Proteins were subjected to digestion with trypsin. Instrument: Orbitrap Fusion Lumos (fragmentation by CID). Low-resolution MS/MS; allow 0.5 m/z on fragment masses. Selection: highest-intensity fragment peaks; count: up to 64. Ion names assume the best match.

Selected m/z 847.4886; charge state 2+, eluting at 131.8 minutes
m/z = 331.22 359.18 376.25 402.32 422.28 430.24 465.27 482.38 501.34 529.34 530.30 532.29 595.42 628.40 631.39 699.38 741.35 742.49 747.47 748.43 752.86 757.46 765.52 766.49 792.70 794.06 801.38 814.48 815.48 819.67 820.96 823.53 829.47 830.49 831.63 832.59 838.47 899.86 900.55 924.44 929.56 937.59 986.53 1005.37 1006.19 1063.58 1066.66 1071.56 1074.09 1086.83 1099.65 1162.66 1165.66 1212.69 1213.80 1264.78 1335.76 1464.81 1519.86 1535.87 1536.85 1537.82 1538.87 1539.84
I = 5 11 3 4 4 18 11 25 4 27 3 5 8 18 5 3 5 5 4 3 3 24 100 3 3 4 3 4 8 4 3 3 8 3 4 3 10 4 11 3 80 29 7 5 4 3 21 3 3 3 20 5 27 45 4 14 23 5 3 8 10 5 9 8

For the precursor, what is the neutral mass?
With 1.00728 as the proton mass, (m/z − 1.00728) × 2 = 1692.963 Da.

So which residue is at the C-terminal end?
Arginine, i.e. R.

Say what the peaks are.
a1 at 331.22, b1 at 359.18, a2 at 402.32, b2 at 430.24, y4-NH3 at 465.27, y4 at 482.38, a3 at 501.34, b3 at 529.34, b3 isotope at 530.30, y5 at 595.42, b4 at 628.40, y7-H2O at 747.47, b5 at 757.46, y7 at 765.52, y7 isotope at 766.49, b6 at 814.48, p-H2O 2+ at 838.47, b7 at 929.56, y9 at 937.59, b8 at 986.53, y10 at 1066.66, b9 at 1099.65, y11 at 1165.66, b10 at 1212.69, b10 isotope at 1213.80, y12 at 1264.78, y13 at 1335.76, b13 at 1519.86

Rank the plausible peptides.
[TMT6plex]-EAVVEGDGILPPLR
Probability: 0.99

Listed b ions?
b1, b2, b3, b4, b5, b6, b7, b8, b9, b10 and b13.

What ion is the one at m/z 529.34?
The signal at m/z 529.34 corresponds to b3, namely the first 3 residues (EAV), charge 1+.

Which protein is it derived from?
Zinc finger CCCH-type with G patch domain-containing protein (ZGPAT, Q8N5A5), residues 257 to 270.